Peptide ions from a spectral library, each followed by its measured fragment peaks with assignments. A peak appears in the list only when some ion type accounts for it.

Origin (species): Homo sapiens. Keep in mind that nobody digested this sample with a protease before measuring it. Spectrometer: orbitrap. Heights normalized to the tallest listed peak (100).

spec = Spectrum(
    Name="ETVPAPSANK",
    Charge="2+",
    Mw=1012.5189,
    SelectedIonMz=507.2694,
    Mz=[72.0813,74.0609,84.0455,102.0555,129.1026,141.1025,157.0971,169.0974,185.0916,197.1291,201.1231,203.1033,213.0875,231.0984,258.6437,261.1553,266.1503,312.1553,370.1721,424.2182,499.2551,516.2787,587.3175,666.3539,684.3701],
    y=[36,4,3,5,6,10,2,14,5,14,2,6,43,14,3,3,5,12,3,2,4,58,11,2,100],
    ion=["imm(V)","imm(T)","imm(E-H2O)","a1","y1-H2O","internal PA-CO","internal PS-CO","internal PA","internal PS","internal VP","internal TV","a2","b2-H2O","b2","y5(2+)","y2","internal PAP","b3-H2O","internal PSAN","internal PAPSA","y5-NH3","y5","y6","y7-H2O","y7"]
)
Estimated confidence: confident

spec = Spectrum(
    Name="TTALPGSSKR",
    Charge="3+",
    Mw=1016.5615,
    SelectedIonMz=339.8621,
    Mz=[74.0609,84.0815,86.0973,145.0973,155.0819,157.1337,173.0928,175.1198,185.0924,185.1292,203.1032,239.1422,256.1268,390.2460,477.2784,534.3005,613.3389,631.3533,744.4365],
    y=[13,7,18,2,2,9,6,4,2,2,4,2,1,1,4,13,7,100,7],
    ion=["a1","imm(K-NH3)","imm(L/I)","internal TA-CO","internal PG","internal AL-CO","internal TA","y1","b2-H2O","internal AL","b2","y4(2+)","b3-H2O","y3","y4","y5","y6-H2O","y6","y7"]
)
Estimated confidence: confident

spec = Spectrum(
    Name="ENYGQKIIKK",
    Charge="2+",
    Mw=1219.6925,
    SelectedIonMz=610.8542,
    Mz=[86.0972,101.1078,102.0555,129.1025,130.0867,136.0758,147.1131,226.0829,242.1863,244.0936,257.1965,275.2083,314.1840,349.1512,355.2714,388.2933,389.1467,427.2684,446.1685,463.1968,501.3757,574.2225,629.4719,720.3375,757.5325,814.5518,815.4064,833.4147,928.4900,946.5022,977.6162,1074.6060,1091.6576,1220.7053],
    y=[8,3,11,79,24,22,42,21,8,27,9,26,3,5,3,12,12,7,6,4,7,7,9,4,3,35,27,20,15,18,57,17,23,100],
    ion=["imm(L/I)","imm(K)","a1","y1-H2O","y1-NH3","imm(Y)","y1","b2-H2O","internal KI","b2","y2-H2O","y2","internal GQK","internal YGQ","internal KII","y3","b3-H2O","internal GQKI","b4-H2O","internal NYGQ","y4","b5-H2O","y5","b6","y6","y7","b7-H2O","b7","b8-H2O","b8","y8","b9","y9","p"]
)
Estimated confidence: confident